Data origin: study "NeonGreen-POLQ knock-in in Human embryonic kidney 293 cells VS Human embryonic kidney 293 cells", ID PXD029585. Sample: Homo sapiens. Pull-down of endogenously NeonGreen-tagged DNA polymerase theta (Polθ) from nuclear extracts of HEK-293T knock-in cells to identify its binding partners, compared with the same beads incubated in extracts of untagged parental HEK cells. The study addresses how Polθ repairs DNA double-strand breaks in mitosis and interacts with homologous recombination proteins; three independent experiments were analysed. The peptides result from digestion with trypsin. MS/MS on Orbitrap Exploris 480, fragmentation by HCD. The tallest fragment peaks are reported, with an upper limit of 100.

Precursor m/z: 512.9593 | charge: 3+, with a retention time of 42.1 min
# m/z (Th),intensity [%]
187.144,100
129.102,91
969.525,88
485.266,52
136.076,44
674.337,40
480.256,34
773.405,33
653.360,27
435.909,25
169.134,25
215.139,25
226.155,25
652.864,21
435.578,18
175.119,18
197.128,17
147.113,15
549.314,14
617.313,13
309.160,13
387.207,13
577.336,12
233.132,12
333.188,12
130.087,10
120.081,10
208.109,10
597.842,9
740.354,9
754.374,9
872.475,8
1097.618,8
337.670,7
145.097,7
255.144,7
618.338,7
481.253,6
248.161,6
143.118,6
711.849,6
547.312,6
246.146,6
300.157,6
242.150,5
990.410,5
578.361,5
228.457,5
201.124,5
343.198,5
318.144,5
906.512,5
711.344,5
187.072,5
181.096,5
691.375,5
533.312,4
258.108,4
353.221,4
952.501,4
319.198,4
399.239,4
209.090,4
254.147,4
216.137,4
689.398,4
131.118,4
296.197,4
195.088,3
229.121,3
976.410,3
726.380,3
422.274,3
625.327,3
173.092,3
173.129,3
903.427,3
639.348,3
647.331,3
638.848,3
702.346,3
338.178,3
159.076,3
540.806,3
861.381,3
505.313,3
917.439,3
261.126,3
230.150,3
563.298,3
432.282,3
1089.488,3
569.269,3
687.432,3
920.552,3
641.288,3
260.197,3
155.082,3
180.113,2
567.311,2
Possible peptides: {"TLQPKPVVGHFSAR": "99%"}
Monoisotopic mass: 1535.8572 Da | Explained intensity: 56% | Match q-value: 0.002
Annotated peaks:
187.144  a2
969.525  y9
485.266  y9(2+)
674.337  y6
480.256  y4
773.405  y7
653.360  y12-17(2+)
215.139  b2
226.155  int PK
652.864  y12-18(2+)
175.119  y1
197.128  b2-18
549.314  y10(2+)
617.313  y5
309.160  y5(2+)
387.207  y7(2+)
333.188  y3
120.081  imm(F)
597.842  y11(2+)
872.475  y8
1097.618  y10
337.670  y6(2+)
300.157  y5-18(2+)
242.150  int LQ
343.198  b3
353.221  int PVVG
952.501  y9-17
296.197  int PVV
195.088  int GH
422.274  int PKPV
159.076  int SA
540.806  y10-17(2+)
920.552  b9